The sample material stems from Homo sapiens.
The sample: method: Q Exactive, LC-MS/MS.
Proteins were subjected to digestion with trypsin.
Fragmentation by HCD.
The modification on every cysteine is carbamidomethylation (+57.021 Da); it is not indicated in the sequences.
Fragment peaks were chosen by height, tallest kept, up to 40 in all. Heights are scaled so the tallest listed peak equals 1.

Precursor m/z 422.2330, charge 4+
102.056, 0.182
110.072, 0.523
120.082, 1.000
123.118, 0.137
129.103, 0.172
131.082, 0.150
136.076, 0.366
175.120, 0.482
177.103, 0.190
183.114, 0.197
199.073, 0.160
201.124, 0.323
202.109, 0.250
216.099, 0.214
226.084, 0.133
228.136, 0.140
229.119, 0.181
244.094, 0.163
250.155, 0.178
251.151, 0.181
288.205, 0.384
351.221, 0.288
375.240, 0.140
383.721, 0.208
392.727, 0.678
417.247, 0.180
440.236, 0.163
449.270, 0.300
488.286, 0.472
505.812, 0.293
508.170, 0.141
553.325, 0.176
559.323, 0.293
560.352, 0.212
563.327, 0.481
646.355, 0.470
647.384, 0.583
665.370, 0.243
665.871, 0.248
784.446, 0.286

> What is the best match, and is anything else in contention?
INEGFDLLHSGKSIR, 0.99

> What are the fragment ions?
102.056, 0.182 immonium E
110.072, 0.523 immonium H
120.082, 1.000 immonium F
123.118, 0.137 unassigned
129.103, 0.172 unassigned
131.082, 0.150 unassigned
136.076, 0.366 unassigned
175.120, 0.482 y1
177.103, 0.190 unassigned
183.114, 0.197 int SI-18
199.073, 0.160 unassigned
201.124, 0.323 int SI
202.109, 0.250 unassigned
216.099, 0.214 int NE-28
226.084, 0.133 int NE-18
228.136, 0.140 b2
229.119, 0.181 int DL
244.094, 0.163 int NE
250.155, 0.178 unassigned
251.151, 0.181 int LH
288.205, 0.384 y2
351.221, 0.288 unassigned
375.240, 0.140 y3
383.721, 0.208 y7-18(2+)
392.727, 0.678 y7(2+)
417.247, 0.180 unassigned
440.236, 0.163 unassigned
449.270, 0.300 y8(2+)
488.286, 0.472 unassigned
505.812, 0.293 y9(2+)
508.170, 0.141 unassigned
553.325, 0.176 unassigned
559.323, 0.293 unassigned
560.352, 0.212 y5
563.327, 0.481 y10(2+)
646.355, 0.470 unassigned
647.384, 0.583 y6
665.370, 0.243 y12(2+)
665.871, 0.248 y12(2+) isotope
784.446, 0.286 y7